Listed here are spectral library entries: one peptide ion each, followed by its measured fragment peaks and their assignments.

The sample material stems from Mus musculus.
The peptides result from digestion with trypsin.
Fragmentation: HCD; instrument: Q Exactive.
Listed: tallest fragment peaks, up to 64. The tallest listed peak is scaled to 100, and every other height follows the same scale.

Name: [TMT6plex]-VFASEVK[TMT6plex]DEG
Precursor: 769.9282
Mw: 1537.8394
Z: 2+
|M/Z|rel. int.|label|
|:---|:---|:---|
|110.07|3||
|120.08|3|imm. F|
|173.15|5||
|175.12|4||
|175.16|2||
|176.16|3||
|186.15|7||
|188.16|5||
|217.08|1|int SE|
|229.17|3||
|229.19|1||
|230.17|100|whole tag|
|301.24|30|a1|
|313.24|2||
|328.25|1||
|329.24|36|b1|
|345.20|3||
|359.24|4||
|376.28|7||
|448.31|4|a2|
|473.29|1|int K[TMT6plex]D|
|476.31|18|b2|
|519.35|3|a3|
|547.35|9|b3|
|561.27|2||
|596.38|1||
|610.38|3|b7++|
|610.88|4|b7++ isotope|
|634.38|6|b4|
|667.89|17|b8++|
|676.30|6||
|677.37|10|y4|
|733.41|1||
|735.42|3|a5|
|745.41|1|b5-H2O|
|763.42|12|b5|
|776.44|7|y5|
|788.44|2||
|839.44|2||
|862.49|4|b6|
|891.51|2||
|905.48|1|y6|
|917.47|1||
|938.43|1||
|988.52|1||
|992.51|6|y7|
|1006.54|6||
|1052.48|2||
|1063.54|5|y8|
|1178.65|1||
|1179.65|3||
|1210.62|8|y9|
|1309.69|3||
|1368.69|1||
|1380.72|2||
|1381.73|6||
|1383.73|10||
Match confidence: 99%

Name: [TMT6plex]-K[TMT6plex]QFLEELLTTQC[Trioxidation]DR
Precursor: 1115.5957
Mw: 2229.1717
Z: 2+
|M/Z|rel. int.|label|
|:---|:---|:---|
|110.07|1||
|112.09|4|imm. R-NH3|
|113.07|1||
|115.09|2||
|116.07|7||
|120.08|2|imm. F|
|157.11|3|y1-H2O|
|158.06|2||
|158.09|9|y1-NH3|
|175.12|100|y1|
|176.12|1||
|176.16|1||
|186.15|2||
|188.16|1||
|195.08|1||
|196.07|1||
|230.11|1|int TQ|
|230.17|15|whole tag|
|231.10|1||
|247.20|1||
|248.18|1||
|255.11|3||
|272.14|4|y2-H2O|
|273.12|5|y2-NH3|
|290.15|79|y2|
|343.25|1||
|359.17|1||
|376.28|2||
|423.13|1|y3-H2O|
|441.14|13|y3|
|457.30|1||
|534.16|2||
|551.19|5|y4-H2O|
|552.17|4|y4-NH3|
|552.84|2||
|559.44|3|a1|
|586.34|2||
|587.43|9|b1|
|604.45|1||
|617.37|4||
|617.87|4||
|657.38|1||
|673.91|2|b7++|
|674.41|2|b7++ isotope|
|687.49|2|a2|
|715.49|5|b2|
|771.29|2|y6|
|834.56|2|a3|
|862.56|4|b3|
|947.64|2|a4|
|975.64|5|b4|
|1104.68|4|b5|
|1205.74|2||
|1233.72|4|b6|
|1234.73|5|b6 isotope|
|1318.81|1|a7|
|1346.81|3|b7|
|1459.89|1|b8|
|1460.90|2|b8 isotope|
Match confidence: 90%